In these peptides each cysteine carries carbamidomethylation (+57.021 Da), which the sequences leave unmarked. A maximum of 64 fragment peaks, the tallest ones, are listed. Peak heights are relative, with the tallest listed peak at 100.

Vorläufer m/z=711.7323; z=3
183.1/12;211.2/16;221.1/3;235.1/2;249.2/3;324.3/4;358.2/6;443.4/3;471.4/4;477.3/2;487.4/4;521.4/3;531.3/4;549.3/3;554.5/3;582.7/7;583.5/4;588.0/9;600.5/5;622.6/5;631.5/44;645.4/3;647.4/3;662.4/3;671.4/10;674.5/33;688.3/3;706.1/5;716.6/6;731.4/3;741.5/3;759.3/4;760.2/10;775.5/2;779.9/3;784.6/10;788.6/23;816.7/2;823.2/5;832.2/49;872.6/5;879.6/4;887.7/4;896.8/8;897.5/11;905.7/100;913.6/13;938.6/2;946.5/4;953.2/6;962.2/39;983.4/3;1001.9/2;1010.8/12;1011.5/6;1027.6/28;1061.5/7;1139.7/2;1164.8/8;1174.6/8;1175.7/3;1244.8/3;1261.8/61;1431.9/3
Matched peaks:
- 487.4: y4
- 600.5: y5 +L
- 671.4: y6 +A
- 784.6: y7 +L
- 913.6: y8 +E
- 1027.6: y9 +N
- 1164.8: y10 +H
- 1261.8: y11 +P
- 631.5: y11(2+)
- 1431.9: y13 +GL
- 716.6: y13(2+)
- 760.2: y14(2+) +S
- 788.6: y15(2+) +G
- 832.2: y16(2+) +S
- 905.7: y17(2+) +F
- 962.2: y18(2+) +I
- 1010.8: y19(2+) +P
- 211.2: b2 +LP
- 324.3: b3 +I
- 471.4: b4 +F
- 872.6: b9
- 1244.8: y11-NH3
- 896.8: y17-H2O(2+)
- 741.5: b8-H2O
- 183.1: a2
- 674.5: y19(3+) or a7
ID: LPIFSGSGLPHNELALQIAR (0.99)
PTMs: none; Chemical formula: C97H157N27O27; Theoretical neutral mass: 2132.1742 Da; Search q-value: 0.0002; Measured neutral mass: 2132.175 Da; Order taken from the database: G8-L9, Q17-R20

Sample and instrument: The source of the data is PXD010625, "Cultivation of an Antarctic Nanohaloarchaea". Cell pellet bead-beaten in RIPA buffer; proteins separated on 3-8% Tris-acetate gel, silver-stained, sliced by size range, reduced, alkylated, trypsin-digested in gel; nanoLC-MS/MS on Orbitrap Fusion Lumos. Sample details: run type: fraction series; organism: Candidatus Nanohaloarchaeum antarcticus with Halorubrum lacusprofundi (enrichment co-culture); material: cells (whole cell protein extract); extract: SDS-PAGE gel slice, in-gel trypsin digest; fraction: gel slice 52-95 kDa. The digesting enzyme was trypsin. Data were collected on Orbitrap Fusion Lumos. MS2 resolution: low (0.5 m/z tolerance).